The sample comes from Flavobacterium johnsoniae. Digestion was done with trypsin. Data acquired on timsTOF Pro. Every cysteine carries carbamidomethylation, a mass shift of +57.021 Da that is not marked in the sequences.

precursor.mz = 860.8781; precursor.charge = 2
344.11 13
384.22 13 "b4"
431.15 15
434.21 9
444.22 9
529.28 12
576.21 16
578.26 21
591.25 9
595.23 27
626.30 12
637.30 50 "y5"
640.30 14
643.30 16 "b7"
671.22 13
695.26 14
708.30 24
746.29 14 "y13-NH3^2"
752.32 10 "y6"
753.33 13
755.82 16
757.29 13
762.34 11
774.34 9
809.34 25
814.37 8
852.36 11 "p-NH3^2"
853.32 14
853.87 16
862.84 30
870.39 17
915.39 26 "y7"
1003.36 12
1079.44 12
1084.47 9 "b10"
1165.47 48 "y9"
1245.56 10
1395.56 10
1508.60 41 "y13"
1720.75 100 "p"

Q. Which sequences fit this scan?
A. IVNGGDSYYDFGEER [confident]

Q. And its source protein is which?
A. TonB-linked outer membrane protein, SusC/RagA family (SAMN05444388_11091, A0A1M5SQC9), residues 767 to 781.

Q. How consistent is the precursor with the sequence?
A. Expected m/z 860.8761; deviation +2.3 ppm.

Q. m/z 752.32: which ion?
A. m/z 752.32 is due to y6, that is, the last 6 residues (DFGEER), charge 1+.

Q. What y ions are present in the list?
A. y5, y6, y7, y9 and y13.